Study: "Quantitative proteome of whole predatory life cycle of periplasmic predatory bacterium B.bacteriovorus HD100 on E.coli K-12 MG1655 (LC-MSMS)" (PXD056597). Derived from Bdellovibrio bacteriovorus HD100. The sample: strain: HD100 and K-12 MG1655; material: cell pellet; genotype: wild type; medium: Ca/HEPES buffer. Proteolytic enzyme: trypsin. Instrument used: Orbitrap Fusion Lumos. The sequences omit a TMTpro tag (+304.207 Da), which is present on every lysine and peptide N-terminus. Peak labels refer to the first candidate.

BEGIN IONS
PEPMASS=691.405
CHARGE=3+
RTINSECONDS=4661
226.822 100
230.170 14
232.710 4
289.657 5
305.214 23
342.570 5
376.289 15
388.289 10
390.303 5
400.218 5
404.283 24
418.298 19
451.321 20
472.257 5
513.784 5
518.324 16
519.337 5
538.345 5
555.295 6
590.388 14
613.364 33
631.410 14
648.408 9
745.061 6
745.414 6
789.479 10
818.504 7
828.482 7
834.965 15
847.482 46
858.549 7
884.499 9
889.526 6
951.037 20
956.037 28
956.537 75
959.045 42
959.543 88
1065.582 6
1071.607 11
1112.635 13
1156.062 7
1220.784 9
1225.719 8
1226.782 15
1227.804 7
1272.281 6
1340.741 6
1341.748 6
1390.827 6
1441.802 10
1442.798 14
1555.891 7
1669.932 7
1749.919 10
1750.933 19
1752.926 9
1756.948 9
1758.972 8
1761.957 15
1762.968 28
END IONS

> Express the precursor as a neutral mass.
Using (m/z − 1.00728) × 3, the mass is 2071.193 Da.

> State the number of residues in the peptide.
Peptide length = 12 residues.

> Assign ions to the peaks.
{"y6": 1112.635, "y7 +I": 1225.719, "y7 2+": 613.364, "y8 +D": 1340.741, "y9 +T": 1441.802, "y11 2+ +NL": 834.965, "b1 +V": 404.283, "b2 +N": 518.324, "b3 +L": 631.410, "b5 +TD": 847.482, "y2-NH3": 590.388, "y4-NH3": 818.504, "a1": 376.289, "whole tag": 305.214, "y8 M+1": 1341.748, "y9 M+1": 1442.798}

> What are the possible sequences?
VNLTDIYNEVKR
Confidence: 99%

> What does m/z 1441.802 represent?
At m/z 1441.802: y9, corresponding to the last 9 residues (TDIYNEVKR), charge 1+.

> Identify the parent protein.
Translocation and assembly module TamB C-terminal domain-containing protein (Bd2494, Q6MKB2), residues 257 to 268.